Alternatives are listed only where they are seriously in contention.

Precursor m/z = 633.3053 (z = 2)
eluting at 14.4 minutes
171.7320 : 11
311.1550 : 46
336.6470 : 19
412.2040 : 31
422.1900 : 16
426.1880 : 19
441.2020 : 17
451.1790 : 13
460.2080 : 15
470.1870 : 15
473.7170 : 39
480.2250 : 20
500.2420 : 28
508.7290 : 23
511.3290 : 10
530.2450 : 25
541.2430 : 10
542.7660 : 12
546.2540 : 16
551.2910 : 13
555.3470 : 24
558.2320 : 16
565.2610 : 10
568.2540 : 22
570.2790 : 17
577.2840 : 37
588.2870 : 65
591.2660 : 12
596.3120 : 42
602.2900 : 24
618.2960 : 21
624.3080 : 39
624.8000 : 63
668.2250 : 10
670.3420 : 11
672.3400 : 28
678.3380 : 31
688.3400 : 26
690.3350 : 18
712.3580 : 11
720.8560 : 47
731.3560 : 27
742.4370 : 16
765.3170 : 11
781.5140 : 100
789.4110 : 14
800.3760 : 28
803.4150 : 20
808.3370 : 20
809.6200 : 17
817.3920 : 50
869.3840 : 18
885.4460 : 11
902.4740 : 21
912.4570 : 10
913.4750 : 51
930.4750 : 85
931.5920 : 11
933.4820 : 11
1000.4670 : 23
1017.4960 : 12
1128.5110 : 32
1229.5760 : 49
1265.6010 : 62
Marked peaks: y5 = 577.2840, y6 = 678.3380, b5 = 588.2870, b7 = 817.3920, b8 = 930.4750, b9 = 1017.4960, b5-H2O = 570.2790, b7-NH3 = 800.3760, b8-H2O = 912.4570, b9-NH3 = 1000.4670, p-H2O++ = 624.3080, p-NH3++ = 624.8000
Suggested sequence: LSQMQTQISET
Probability: 0.99
Elemental formula: C51H88N14O21S
Error: -0.7 ppm
Share of listed intensity explained: 28%
Protein match: Keratin, type II cytoskeletal 1 (KRT1, P04264)
Residues: 323-333
Protein's organism: Homo sapiens
Neutral mass: 1264.596 Da
Peptide ends: one end was not made by the enzyme
Order not shown by the fragments: L1-Q5, E10-T11

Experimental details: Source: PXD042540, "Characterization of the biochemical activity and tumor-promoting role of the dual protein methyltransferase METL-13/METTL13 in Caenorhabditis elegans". Derived from Caenorhabditis elegans. Proteins were digested with Glu-C.